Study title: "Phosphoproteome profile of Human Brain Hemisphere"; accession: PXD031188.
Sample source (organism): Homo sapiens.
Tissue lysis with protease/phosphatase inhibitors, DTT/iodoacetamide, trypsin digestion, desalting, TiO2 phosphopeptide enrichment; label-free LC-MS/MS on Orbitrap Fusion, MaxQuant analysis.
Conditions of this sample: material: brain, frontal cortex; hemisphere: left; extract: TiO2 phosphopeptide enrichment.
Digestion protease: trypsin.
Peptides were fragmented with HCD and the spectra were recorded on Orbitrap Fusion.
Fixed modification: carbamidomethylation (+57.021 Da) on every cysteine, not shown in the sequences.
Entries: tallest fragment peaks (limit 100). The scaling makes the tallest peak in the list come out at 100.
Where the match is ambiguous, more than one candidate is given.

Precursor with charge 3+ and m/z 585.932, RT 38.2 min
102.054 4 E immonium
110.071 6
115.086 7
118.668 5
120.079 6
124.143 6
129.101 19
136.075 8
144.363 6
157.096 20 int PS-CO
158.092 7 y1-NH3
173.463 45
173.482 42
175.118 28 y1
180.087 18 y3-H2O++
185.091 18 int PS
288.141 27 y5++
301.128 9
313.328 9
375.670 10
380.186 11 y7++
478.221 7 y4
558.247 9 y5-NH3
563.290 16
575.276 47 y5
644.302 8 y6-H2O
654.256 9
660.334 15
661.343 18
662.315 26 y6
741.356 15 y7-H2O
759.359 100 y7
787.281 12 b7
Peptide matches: {"TSSKESS(+79.97)PIPSPTSDR": "tentative", "TS(+79.97)SKESSPIPSPTSDR": "speculative", "TSS(+79.97)KESSPIPSPTSDR": "speculative", "TSSKES(+79.97)SPIPSPTSDR": "speculative"}
Organism: Homo sapiens
Precursor neutral mass: 1754.774 Da